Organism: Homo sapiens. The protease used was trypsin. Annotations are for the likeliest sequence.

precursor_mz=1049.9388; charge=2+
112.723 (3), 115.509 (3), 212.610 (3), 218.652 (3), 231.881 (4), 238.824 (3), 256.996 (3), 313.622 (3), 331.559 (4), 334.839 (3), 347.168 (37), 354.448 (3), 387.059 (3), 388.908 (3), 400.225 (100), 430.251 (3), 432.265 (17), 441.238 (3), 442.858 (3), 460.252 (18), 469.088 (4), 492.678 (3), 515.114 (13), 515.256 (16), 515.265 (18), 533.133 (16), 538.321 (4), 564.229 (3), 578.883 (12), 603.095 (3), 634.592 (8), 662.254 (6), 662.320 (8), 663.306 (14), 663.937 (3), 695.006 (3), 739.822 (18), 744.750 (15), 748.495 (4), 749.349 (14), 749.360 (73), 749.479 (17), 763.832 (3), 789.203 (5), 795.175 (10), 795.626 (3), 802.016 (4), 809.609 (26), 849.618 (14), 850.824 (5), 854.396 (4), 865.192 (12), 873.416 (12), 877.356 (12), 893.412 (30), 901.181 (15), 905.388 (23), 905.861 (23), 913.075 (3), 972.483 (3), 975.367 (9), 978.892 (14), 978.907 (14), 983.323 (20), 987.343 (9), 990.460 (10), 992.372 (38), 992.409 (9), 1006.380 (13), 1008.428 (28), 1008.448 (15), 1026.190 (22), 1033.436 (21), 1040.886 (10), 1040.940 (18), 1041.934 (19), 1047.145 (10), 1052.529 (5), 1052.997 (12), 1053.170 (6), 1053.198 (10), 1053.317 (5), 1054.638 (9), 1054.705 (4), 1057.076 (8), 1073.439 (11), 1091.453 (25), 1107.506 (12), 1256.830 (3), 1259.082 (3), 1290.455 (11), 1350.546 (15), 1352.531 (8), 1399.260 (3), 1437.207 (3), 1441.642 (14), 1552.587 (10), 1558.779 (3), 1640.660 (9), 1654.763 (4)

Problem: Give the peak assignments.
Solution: {"y3": 400.23, "y6": 749.36, "b9": 992.37, "b4": 347.17, "y8": 893.41, "y9": 1008.43, "b10": 1091.45, "b5": 460.25, "prec-H2O++": 1040.94, "y4": 515.26, "b13": 1350.55, "y17++": 978.91, "b8": 749.35, "y10": 1107.51, "b10-H2O": 1073.44, "y13": 1552.59, "b7": 662.32}

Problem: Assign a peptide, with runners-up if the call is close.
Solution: AAFGISDSY(+79.97)VDGSSFDPQR - 99%

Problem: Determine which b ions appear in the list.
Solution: b4, b5, b7, b8, b9, b10 and b13.

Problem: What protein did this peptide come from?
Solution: Serine/arginine repetitive matrix protein 2 (SRRM2, Q9UQ35), residues 137 to 155.